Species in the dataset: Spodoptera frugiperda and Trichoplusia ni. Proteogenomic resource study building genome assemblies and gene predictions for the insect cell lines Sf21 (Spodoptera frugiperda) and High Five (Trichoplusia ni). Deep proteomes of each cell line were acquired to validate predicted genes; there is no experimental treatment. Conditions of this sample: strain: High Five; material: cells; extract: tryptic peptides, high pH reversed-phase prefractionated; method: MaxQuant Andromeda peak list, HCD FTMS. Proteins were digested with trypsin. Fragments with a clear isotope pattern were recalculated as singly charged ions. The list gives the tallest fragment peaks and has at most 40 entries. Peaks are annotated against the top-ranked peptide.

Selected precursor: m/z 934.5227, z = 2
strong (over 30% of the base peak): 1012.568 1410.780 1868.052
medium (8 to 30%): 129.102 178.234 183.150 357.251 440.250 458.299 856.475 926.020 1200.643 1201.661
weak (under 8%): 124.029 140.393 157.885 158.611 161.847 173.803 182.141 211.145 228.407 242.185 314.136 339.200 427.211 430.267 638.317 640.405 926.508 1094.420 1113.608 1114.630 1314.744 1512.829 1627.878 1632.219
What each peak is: {"y1-H2O": 129.102, "internal-PI-CO": 183.150, "internal-PI": 211.145, "b2": 242.185, "internal-DTP": 314.136, "b3-H2O": 339.200, "y3": 357.251, "b4-H2O": 440.250, "y4": 458.299, "b8": 856.475, "parent-NH3++": 926.020, "y9": 1012.568, "y10": 1113.608, "y11": 1200.643, "y13": 1410.780}
Candidates, best first:
#1 KLDTPISTPESIQTPIK [probable]
Molecular formula: C83H142N20O28 | Theoretical neutral mass: 1867.0302 Da | Mass error: +0.3 ppm | Share of listed intensity explained: 59% | Bond coverage: 7 of 16 | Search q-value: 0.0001 | Protein: Nesprin-1-like isoform X1 (LOC113497210, A0A7E5VVT2) | Position in protein: 10878-10894 | Protein's organism: Trichoplusia ni